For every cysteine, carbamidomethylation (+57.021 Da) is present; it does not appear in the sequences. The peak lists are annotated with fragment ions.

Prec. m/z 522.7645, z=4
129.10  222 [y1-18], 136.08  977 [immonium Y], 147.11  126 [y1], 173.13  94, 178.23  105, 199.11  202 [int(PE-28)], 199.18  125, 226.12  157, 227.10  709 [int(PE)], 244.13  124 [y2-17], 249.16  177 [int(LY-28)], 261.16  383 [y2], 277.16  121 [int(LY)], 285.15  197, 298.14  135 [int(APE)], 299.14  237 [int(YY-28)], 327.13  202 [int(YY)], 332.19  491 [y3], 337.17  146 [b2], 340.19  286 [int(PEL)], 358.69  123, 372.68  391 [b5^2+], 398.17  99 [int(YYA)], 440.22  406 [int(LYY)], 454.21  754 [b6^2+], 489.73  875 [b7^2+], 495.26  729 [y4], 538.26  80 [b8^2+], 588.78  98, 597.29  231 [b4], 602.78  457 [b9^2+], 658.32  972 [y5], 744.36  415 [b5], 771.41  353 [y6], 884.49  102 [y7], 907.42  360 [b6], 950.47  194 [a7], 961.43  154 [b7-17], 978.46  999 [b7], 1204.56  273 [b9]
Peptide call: [Carbamyl]-RHPYFYAPELLYYANK [high, 85%]
Explained intensity: 93%
Bonds covered: 13 of 15
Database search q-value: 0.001
Residues the ladder does not order: R1-H2, P3-Y4

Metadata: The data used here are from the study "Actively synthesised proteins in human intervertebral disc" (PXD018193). Sample origin: Homo sapiens. Sample details: material: nucleus pulposus; clinical group: adolescent idiopathic scoliosis (young, non-degenerated); treatment: ex vivo explant culture with heavy arginine and lysine in hypoxia (1% oxygen); time: 7 days; medium: arginine- and lysine-free alpha-MEM with 10% dialysed FBS, Arg6 and Lys4. The protease here was trypsin. Instrument = Orbitrap Fusion Lumos; fragmentation = HCD.